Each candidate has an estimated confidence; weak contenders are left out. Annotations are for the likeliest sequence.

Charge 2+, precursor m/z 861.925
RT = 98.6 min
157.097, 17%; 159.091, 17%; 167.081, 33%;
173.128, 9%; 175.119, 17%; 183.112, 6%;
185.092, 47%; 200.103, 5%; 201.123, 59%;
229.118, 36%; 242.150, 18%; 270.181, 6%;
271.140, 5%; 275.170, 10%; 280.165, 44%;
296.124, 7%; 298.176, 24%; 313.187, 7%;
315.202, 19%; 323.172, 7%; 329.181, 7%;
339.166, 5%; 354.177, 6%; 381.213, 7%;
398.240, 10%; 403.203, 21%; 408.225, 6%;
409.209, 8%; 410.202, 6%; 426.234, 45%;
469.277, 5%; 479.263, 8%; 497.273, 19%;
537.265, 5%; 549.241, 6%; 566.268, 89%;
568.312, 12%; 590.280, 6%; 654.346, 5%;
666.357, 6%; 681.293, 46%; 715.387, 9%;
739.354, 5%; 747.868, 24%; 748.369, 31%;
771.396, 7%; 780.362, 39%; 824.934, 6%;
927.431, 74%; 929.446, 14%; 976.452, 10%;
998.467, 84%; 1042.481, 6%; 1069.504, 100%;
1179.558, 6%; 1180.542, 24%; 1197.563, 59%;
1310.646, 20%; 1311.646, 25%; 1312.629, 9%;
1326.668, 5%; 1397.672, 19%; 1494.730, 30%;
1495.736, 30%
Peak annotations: 175.119 = y1 +R, 403.203 = y4 +GGN, 566.268 = y5 +Y, 681.293 = y6 +D, 780.362 = y7 +V, 927.431 = y8 +F, 998.467 = y9 +A, 1069.504 = y10 +A, 1197.563 = y11 +Q, 1310.646 = y12 +L, 1397.672 = y13 +S, 1494.730 = y14 +P, 747.868 = y14^2+, 229.118 = b2 +VE, 654.346 = b6, 549.241 = y5-NH3, 1179.558 = y11-H2O, 1180.542 = y11-NH3, 590.280 = y11-H2O^2+, 739.354 = y14-NH3^2+, 201.123 = a2, 298.176 = a3, 157.097 = int(PS-CO), 167.081 = int(PS-H2O), 185.092 = int(PS), 200.103 = int(QA), 242.150 = int(LQ), 271.140 = int(QAA), 313.187 = int(LQA), 329.181 = int(SLQ), 426.234 = int(PSLQ), 497.273 = int(PSLQA), 748.369 = y14^2+ M+1, 1311.646 = y12 M+1, 1495.736 = y14 M+1
Sequence: VEPSLQAAFVDYGGNR
Estimated confidence: very strong, 99%
Modified residues: none
Chemical formula: C76H115N21O25
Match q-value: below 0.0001
Protein: Ribonuclease E (rne, Q5LS75)
Protein positions: 50-65
Species: Ruegeria pomeroyi
Precursor neutral mass: 1721.835 Da
Order taken from the database: V1-E2, G13-N15

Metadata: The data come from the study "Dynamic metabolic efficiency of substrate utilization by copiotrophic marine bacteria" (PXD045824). The study covers Alteromonas macleodii and Ruegeria pomeroyi DSS-3. Recorded for this sample: strain: DSS-3; material: cells; medium: acetate. The protease here was trypsin. The experiment used Orbitrap Fusion as its mass spectrometer.